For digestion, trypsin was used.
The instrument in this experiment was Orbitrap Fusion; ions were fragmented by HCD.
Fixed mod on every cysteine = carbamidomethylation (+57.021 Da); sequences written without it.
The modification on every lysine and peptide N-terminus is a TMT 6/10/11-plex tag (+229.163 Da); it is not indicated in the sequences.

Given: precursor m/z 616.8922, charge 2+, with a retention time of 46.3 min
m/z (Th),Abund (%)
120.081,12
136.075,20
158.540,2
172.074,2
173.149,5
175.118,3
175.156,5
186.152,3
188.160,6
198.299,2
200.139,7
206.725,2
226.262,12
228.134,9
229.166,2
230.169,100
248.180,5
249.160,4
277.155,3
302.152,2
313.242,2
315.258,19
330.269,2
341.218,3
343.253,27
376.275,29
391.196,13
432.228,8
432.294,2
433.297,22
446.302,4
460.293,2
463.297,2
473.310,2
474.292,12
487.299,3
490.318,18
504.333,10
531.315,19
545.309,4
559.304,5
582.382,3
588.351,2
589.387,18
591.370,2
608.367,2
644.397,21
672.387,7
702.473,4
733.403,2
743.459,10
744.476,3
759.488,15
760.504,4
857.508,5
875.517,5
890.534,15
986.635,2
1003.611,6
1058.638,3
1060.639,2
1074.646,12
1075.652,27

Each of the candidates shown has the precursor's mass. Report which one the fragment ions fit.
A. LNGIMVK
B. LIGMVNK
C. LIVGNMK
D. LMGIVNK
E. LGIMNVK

(D)

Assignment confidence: 0.99
What each peak is: 376.28 y1 +K, 490.32 y2 +N, 589.39 y3 +V, 702.47 y4 +I, 759.49 y5 +G, 890.53 y6 +M, 343.25 b1 +L, 474.29 b2 +M, 531.32 b3 +G, 644.40 b4 +I, 743.46 b5 +V, 857.51 b6 +N, 315.26 a1, 446.30 a2, 302.15 internal-MGI, 230.17 cleaved tag